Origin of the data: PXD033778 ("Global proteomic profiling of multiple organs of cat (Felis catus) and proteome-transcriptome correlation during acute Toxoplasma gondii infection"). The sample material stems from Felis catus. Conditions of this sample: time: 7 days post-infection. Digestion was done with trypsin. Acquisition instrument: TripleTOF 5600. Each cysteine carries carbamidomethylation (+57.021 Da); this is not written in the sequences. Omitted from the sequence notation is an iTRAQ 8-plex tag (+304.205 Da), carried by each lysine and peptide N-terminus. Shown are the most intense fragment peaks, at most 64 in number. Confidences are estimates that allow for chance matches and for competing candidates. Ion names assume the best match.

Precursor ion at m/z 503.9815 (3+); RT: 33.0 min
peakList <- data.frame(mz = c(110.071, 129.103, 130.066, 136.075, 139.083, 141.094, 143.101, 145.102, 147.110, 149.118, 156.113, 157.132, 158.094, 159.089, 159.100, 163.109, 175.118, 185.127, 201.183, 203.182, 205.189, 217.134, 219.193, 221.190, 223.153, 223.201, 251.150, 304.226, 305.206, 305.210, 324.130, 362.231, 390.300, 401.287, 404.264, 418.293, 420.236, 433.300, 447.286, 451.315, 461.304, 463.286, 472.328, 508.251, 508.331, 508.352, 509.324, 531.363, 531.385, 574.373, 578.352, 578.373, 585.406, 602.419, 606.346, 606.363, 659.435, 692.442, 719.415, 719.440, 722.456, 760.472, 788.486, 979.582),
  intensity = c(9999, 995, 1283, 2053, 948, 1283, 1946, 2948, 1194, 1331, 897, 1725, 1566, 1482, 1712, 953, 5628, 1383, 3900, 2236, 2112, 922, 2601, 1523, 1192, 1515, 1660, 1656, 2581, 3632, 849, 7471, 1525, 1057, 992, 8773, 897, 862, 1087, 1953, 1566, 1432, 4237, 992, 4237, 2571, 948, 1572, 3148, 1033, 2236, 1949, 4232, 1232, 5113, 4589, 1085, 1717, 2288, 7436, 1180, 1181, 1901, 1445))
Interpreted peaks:
y1: 175.118
y3: 401.287
y4: 472.328
y5: 585.406
y6: 722.456
y9: 979.582
b1: 418.293
b2: 531.385
b3: 602.419
b4: 659.435
b5: 788.486
y1-17: 158.094
a1: 390.300
int GEH: 324.130
imm. H: 110.071
Top hit: LLAGEHLALLR (99%)
Matched intensity: 32%
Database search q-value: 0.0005
From protein: SSD domain-containing protein (NPC1L1, A0ABI7XM03)
Residues: 65-75
Protein's organism: Felis catus
Observed mass: 1508.923 Da
Residues whose order the peaks leave open: none